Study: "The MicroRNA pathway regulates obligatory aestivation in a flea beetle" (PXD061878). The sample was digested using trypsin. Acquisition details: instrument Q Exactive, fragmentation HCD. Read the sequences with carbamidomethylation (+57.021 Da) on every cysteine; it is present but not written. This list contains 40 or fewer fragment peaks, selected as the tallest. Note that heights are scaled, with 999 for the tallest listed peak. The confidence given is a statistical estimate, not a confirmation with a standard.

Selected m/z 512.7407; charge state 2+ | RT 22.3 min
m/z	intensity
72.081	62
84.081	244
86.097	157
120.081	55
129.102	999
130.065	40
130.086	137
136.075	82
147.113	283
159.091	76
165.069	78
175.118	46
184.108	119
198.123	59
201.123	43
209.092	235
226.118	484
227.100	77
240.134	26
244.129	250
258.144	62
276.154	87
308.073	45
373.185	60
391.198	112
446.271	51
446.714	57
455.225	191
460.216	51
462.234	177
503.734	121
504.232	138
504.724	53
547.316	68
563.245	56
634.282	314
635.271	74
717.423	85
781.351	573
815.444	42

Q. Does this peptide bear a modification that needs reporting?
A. Nope.

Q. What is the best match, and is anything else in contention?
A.
* DKFGDWEK (near certain, 99%)

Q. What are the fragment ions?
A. 129.102 y1-18; 781.351 y6; 226.118 b2-18; 634.282 y5; 147.113 y1; 244.129 b2; 84.081 immonium K-17; 455.225 y7^2+; 462.234 y3; 504.232 precursor-17^2+; 130.086 y1-17; 503.734 precursor-18^2+; 391.198 b3; 276.154 y2; 227.100 b2-17; 159.091 immonium W; 258.144 y2-18; 373.185 b3-18; 446.714 y7-17^2+; 563.245 b5; 120.081 immonium F

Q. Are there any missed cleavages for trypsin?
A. 1 (after K2).